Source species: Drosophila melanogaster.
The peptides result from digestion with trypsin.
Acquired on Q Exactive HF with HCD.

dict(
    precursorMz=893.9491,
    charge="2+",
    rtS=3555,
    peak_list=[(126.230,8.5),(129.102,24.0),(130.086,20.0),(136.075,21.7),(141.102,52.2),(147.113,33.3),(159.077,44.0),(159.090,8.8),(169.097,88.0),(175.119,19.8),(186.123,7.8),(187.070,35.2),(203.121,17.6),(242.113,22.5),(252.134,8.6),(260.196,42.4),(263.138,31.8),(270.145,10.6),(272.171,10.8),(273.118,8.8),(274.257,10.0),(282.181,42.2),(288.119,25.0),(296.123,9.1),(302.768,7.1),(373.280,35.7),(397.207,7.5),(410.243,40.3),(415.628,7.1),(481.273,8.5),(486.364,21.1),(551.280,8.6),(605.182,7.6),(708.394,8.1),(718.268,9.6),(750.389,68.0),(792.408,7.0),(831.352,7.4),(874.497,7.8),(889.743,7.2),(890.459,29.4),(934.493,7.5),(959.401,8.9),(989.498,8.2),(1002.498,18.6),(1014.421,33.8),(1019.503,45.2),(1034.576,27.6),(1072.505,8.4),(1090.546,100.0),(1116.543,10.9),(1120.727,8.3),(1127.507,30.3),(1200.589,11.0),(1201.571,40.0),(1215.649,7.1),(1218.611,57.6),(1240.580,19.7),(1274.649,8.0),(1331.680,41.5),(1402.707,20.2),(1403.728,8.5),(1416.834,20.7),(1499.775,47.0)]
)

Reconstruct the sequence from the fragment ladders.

From precursor m/z 893.9491 and charge 2+, the neutral mass comes to 1785.884 Da.

Starting from water plus a proton (19.018), the y series reads from the C-terminus:
y1 147.113: +128.095 = K
y2 260.196: +113.083 = L/I
y3 373.280: +113.084 = L/I
y4 486.364: +113.084 = L/I
y? 890.459: +404.095 = a stretch of undetermined residues
y? 1019.503: +129.044 = E
y? 1090.546: +71.043 = A
y? 1218.611: +128.065 = Q
y? 1331.680: +113.069 = L/I
y? 1402.707: +71.027 = A
y? 1499.775: +97.068 = P
How far from the last y ion to MH+? 287.12 = possibly T + W

b series, read from the N-terminus, starting from a proton (1.007):
b? 187.070: +186.063 = possibly W, or A + D, or E + G
b? 288.119: +101.049 = T

Reading, N- to C-terminus: [186.063 Da]TPALQAE[404.095 Da]LLLK (unresolved stretches are given as masses). Any L could be I.

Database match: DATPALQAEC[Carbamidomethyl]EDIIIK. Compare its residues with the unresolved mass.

186.063 = DA (calculated 186.064)
404.095 = C[Carbamidomethyl]ED (calculated 404.100)
Whole peptide: calculated 1785.882 Da, measured 1785.884.

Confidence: confident
Ion assignments: y1-H2O (129.10); y1-NH3 (130.09); int(PA-CO) (141.10); y1 (147.11); a2 (159.08); int(PA) (169.10); b2 (187.07); int(ATP-H2O) (252.13); y2 (260.20); int(ATP) (270.15); int(PAL) (282.18); b3 (288.12); y3 (373.28); int(PALQA) (481.27); y4 (486.36); b6-H2O (551.28); y13++ (750.39); y14-NH3++ (792.41); y7 (890.46); y8 (1019.50); y9 (1090.55); y10-H2O (1200.59); y10-NH3 (1201.57); y10 (1218.61); y11 (1331.68); y12 (1402.71); y13 (1499.78)